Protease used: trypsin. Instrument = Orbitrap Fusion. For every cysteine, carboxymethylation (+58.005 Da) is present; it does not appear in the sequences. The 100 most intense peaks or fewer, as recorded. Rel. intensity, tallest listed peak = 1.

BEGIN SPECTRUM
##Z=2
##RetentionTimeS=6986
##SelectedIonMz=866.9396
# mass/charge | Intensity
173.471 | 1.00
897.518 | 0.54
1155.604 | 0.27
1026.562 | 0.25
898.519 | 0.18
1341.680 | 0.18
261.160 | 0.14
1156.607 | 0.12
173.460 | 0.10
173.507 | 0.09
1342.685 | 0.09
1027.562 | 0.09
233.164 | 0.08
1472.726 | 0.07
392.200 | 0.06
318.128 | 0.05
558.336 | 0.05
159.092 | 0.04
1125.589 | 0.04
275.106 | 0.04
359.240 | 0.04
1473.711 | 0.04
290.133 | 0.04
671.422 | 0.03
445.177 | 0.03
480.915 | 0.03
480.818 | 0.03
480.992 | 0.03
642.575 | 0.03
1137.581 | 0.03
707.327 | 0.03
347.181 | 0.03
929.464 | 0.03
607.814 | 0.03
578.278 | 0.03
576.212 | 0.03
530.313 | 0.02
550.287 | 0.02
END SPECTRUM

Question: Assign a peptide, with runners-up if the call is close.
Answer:
1. LFMWEEPEIQAALR, probability 99%

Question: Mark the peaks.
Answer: 159.092 [Imm-W]; 233.164 [a2]; 261.160 [b2]; 290.133 [int MW-CO]; 318.128 [int MW]; 359.240 [y3]; 392.200 [b3]; 550.287 [a4]; 558.336 [y5]; 576.212 [int MWEE]; 578.278 [b4]; 671.422 [y6]; 707.327 [b5]; 897.518 [y8]; 898.519 [y8 isotope]; 1026.562 [y9]; 1027.562 [y9 isotope]; 1137.581 [y10-H2O]; 1155.604 [y10]; 1156.607 [y10 isotope]; 1341.680 [y11]; 1342.685 [y11 isotope]; 1472.726 [y12]

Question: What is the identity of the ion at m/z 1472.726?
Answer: That's y12 at m/z 1472.726, in other words the last 12 residues (MWEEPEIQAALR), charge 1+.

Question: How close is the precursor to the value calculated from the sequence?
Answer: The calculated value is m/z 866.9400, and the resulting error is -0.5 ppm.